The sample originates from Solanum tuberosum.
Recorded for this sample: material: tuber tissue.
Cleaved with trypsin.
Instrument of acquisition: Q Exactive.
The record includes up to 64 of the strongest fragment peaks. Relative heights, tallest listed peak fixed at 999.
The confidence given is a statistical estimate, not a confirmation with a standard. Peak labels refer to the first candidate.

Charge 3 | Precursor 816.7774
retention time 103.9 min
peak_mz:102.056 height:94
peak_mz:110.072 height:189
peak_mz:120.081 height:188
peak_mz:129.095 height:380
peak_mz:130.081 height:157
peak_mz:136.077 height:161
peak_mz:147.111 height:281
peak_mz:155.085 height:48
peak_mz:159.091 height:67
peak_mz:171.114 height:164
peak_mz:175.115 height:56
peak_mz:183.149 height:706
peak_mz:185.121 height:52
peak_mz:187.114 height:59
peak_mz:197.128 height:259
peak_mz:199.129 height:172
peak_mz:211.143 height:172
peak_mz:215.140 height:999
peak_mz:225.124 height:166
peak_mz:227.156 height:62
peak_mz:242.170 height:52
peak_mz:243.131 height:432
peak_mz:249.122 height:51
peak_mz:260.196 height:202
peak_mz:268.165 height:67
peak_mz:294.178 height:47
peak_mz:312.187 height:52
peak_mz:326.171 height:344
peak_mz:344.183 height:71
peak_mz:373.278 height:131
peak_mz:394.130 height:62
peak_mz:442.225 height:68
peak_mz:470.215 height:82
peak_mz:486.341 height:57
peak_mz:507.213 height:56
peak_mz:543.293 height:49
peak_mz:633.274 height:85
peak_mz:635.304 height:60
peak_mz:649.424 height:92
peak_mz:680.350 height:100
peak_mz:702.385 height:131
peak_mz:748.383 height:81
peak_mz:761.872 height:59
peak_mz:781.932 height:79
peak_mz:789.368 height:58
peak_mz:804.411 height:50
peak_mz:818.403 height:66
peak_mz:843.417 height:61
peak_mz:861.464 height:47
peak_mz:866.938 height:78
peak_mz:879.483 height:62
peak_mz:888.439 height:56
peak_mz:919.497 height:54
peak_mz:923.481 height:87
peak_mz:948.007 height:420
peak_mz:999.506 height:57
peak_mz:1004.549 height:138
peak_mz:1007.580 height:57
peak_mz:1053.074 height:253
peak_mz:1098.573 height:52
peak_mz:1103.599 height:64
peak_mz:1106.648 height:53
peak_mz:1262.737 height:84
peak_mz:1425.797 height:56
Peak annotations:
147.11	y1 +K
260.20	y2 +I
373.28	y3 +L
649.42	y5 +YL
879.48	y7 +DD
1007.58	y8 +K
1106.65	y9 +V
1262.74	y11 +GV
1425.80	y12 +Y
781.93	y13++ +H
919.50	y16++ +GFA
948.01	y17++ +G
1004.55	y18++ +I
1053.07	y19++ +P
702.39	y19+++
1103.60	y20++ +T
243.13	b2 +EI
344.18	b3 +T
861.46	y7-H2O
225.12	b2-H2O
326.17	b3-H2O
102.06	a1
215.14	a2
171.11	int. IG
183.15	int. PI-CO
211.14	int. PI
268.17	int. PIG
543.29	int. PIGGFA
110.07	imm(H)
120.08	imm(F)
136.08	imm(Y)
Plausible peptides:
1) EITPIGGFAHYGVVKDDYLLIK	near certain, 99%
Mass error: +0.1 ppm; Matched intensity: 68%; Protein's organism: Solanum tuberosum